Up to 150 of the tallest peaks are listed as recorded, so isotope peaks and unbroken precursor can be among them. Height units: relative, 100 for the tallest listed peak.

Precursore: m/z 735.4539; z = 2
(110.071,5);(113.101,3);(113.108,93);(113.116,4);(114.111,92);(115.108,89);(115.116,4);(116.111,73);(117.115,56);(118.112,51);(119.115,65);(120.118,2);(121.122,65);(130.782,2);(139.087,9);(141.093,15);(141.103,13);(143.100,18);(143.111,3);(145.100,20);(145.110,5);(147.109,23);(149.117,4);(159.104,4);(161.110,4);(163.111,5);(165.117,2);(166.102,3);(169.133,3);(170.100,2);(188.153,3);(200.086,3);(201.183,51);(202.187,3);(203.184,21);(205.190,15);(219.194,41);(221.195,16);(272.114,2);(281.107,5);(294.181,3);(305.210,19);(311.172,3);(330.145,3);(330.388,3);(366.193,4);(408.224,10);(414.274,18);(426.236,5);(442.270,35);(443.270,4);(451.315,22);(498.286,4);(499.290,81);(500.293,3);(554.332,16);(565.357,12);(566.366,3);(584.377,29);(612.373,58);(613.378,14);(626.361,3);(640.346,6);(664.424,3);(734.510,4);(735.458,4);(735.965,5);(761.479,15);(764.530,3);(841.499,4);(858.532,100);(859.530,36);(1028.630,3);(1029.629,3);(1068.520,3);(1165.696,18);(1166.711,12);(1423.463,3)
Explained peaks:
858.532 → y5
113.108 → tag reporter
114.111 → tag reporter
115.108 → tag reporter
499.290 → b2
116.111 → tag reporter
119.115 → tag reporter
121.122 → tag reporter
612.373 → b3
117.115 → tag reporter
118.112 → tag reporter
859.530 → y5 isotope
442.270 → b1
584.377 → a3
451.315 → y1
305.210 → cleaved tag
414.274 → a1
761.479 → y4
613.378 → b3 isotope
565.357 → y2
408.224 → internal PPVN
110.071 → imm(H)
115.116 → tag reporter
841.499 → y5-NH3
113.116 → tag reporter
443.270 → b1 isotope
500.293 → b2 isotope
1028.630 → y7
566.366 → y2 isotope
294.181 → internal PPV
113.101 → tag reporter
1029.629 → y7 isotope
664.424 → y3
311.172 → internal PVN
120.118 → tag reporter
Sequences that fit:
  (itraq8)-HGIPPVNK(itraq8) (almost certain, 99%)
Modified residues: an iTRAQ 8-plex tag on the N-terminus and an iTRAQ 8-plex tag on K8 | Theoretical neutral mass: 1468.8976 Da | Error: -2.9 ppm | Share of listed intensity explained: 73% | Bonds covered: 7 of 7 | Source protein: Uncharacterized protein (PCOR1329_LOCUS44910, A0ABN9U3L3) | Protein positions: 131-138 | Measured neutral mass: 1468.893 Da

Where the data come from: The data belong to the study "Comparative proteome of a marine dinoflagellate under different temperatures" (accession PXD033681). Derived from Prorocentrum donghaiense. Experimental condition: material: cells; medium: K medium in filtered seawater (30 psu); itraq mix: 19, 22, 25 and 28 °C, two biological replicates each. Peptides were produced with trypsin as the protease. Spectra from Q Exactive, fragmentation method HCD.